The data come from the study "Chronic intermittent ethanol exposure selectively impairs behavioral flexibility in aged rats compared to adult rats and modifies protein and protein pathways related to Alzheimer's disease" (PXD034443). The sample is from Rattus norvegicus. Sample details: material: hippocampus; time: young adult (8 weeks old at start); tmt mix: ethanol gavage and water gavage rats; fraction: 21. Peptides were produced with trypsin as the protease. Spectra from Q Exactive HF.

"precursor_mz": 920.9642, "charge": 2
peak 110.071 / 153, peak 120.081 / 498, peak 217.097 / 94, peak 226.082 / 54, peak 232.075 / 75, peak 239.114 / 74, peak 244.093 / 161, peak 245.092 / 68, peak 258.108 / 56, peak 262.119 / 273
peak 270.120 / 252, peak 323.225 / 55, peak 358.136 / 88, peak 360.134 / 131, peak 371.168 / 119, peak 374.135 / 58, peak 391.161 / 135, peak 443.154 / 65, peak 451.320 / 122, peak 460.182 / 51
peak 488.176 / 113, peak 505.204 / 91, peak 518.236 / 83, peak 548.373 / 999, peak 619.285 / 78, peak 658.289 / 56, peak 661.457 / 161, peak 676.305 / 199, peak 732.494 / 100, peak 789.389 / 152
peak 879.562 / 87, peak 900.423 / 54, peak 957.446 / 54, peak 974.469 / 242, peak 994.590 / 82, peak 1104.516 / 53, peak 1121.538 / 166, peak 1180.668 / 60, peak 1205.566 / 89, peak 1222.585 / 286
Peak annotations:
451.320 → y1
548.373 → y2
661.457 → y3
732.494 → y4
879.562 → y5
994.590 → y6
1180.668 → y7
232.075 → b2
360.134 → b3
120.081 → imm. F
Call: C(+57.02)AQETAWDFALPK(+304.21)
P(correct): 99%
PTMs: carbamidomethylation on C1 and a TMTpro tag on K13 | Theoretical neutral mass: 1839.9150 Da | Mass error: -0.6 ppm | Explained intensity: 40% | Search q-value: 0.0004 | Precursor neutral mass: 1839.914 Da